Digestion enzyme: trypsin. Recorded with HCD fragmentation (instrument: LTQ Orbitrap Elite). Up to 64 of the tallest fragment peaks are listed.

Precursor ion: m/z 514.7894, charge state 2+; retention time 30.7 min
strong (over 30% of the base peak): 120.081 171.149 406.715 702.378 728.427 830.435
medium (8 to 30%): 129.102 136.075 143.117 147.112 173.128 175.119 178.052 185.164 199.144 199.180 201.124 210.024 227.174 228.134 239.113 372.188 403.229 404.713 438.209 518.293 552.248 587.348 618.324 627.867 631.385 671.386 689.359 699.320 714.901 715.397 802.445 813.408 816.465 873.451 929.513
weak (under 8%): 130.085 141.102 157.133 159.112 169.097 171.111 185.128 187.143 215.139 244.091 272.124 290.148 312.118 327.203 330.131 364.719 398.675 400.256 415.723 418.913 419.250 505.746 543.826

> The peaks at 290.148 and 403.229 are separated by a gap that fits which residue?
The gap is 113.081, which matches leucine or isoleucine (L/I), residue mass 113.084.

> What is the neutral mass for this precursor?
1027.564 Da, the result of (m/z minus 1.00728) times 2.

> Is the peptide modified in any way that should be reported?
Nope.

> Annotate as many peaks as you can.
175.119 y1 | 290.148 y2 | 403.229 y3 | 587.348 y5 | 702.378 y6 | 830.435 y7 | 415.723 y7 2+ | 929.513 y8 | 199.144 b2 | 327.203 b3 | 813.408 y7-NH3 | 406.715 y7-H2O 2+ | 171.149 a2 | 157.133 int AL-CO | 185.128 int AL | 199.180 int LL-CO | 227.174 int LL | 228.134 int VQ | 244.091 int QD

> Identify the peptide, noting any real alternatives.
1) VVQDALLDR 0.99

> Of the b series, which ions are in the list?
b2 and b3.

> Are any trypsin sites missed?
Missed sites: 0.

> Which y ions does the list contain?
y1, y2, y3, y5, y6, y7 and y8.